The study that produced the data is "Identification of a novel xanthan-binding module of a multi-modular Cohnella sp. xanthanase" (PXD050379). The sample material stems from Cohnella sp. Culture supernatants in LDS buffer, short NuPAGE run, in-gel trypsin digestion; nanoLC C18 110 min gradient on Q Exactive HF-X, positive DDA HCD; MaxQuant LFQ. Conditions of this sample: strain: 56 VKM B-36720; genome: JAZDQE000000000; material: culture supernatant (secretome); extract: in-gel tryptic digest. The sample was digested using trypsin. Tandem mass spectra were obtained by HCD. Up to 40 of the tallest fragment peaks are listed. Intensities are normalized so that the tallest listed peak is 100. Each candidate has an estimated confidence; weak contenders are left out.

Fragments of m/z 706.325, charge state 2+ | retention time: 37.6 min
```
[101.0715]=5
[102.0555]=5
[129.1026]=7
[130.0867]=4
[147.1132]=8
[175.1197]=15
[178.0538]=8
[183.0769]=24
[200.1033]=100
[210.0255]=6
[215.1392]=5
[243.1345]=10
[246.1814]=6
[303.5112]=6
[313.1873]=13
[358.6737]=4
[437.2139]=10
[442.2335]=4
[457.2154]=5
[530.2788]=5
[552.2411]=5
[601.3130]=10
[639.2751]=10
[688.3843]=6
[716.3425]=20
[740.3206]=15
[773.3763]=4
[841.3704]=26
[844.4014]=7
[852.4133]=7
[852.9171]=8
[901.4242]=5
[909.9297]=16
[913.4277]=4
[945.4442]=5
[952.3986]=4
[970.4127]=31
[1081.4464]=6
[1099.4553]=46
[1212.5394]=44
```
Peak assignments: 175.1197 -> y_1 | 437.2139 -> y_3 | 552.2411 -> y_4 | 639.2751 -> y_5 | 740.3206 -> y_6 | 841.3704 -> y_7 | 970.4127 -> y_8 | 1099.4553 -> y_9 | 1212.5394 -> y_10 | 200.1033 -> b_2 | 313.1873 -> b_3 | 442.2335 -> b_4 | 773.3763 -> b_7 | 952.3986 -> y_8-H2O | 1081.4464 -> y_9-H2O | 183.0769 -> b_2-NH3 | 215.1392 -> IE-CO internal | 243.1345 -> IE internal | 101.0715 -> immonium Q | 102.0555 -> immonium E
Suggested sequence: AQIEETTSDFDR (prob. 99%)
Mods: none; Calculated mass: 1410.6263 Da; Protein: Chaperonin GroEL (groL, A0ABT6TC91); Stretches of unproven order: A1-Q2, F10-D11